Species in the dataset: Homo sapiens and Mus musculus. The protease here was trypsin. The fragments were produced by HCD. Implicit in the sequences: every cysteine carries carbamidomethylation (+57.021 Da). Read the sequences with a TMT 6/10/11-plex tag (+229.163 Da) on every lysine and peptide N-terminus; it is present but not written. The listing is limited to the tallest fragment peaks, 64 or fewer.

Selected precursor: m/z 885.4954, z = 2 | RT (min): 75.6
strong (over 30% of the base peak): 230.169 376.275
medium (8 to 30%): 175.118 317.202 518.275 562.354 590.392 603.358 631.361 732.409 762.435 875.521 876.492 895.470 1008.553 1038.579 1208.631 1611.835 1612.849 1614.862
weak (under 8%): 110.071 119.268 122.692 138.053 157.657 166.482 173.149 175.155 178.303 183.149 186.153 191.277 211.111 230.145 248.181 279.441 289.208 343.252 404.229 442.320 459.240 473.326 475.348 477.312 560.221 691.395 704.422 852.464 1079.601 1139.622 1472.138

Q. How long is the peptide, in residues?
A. Its length is 12 residues.

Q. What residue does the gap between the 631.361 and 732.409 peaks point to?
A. That is a gap of 101.048, so it matches threonine (T) (residue mass 101.048).

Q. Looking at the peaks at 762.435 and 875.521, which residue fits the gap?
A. It works out to 113.086, which fits leucine or isoleucine (L/I) (residue mass 113.084).

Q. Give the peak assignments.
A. 230.169 (intact tag), 289.208 (a1), 317.202 (b1), 376.275 (y1), 404.229 (b2), 518.275 (b4), 562.354 (y2), 631.361 (b5), 691.395 (y3), 732.409 (b6), 762.435 (y4), 875.521 (y5), 876.492 (precursor-H2O 2+), 895.470 (b7), 1008.553 (b8), 1038.579 (y6), 1079.601 (b9), 1139.622 (y7), 1208.631 (b10)

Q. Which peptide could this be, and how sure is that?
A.
1. SSGGLTYIAEWK	confident

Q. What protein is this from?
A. Mannosyl-oligosaccharide 1,2-alpha-mannosidase IA (Man1a1, P45700, Mus musculus), residues 454 to 465 (other genes whose proteins hold it: 1).

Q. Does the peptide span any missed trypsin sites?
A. Missed sites: 0.

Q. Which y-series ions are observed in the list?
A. y1, y2, y3, y4, y5, y6 and y7.

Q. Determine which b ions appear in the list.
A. b1, b2, b4, b5, b6, b7, b8, b9 and b10.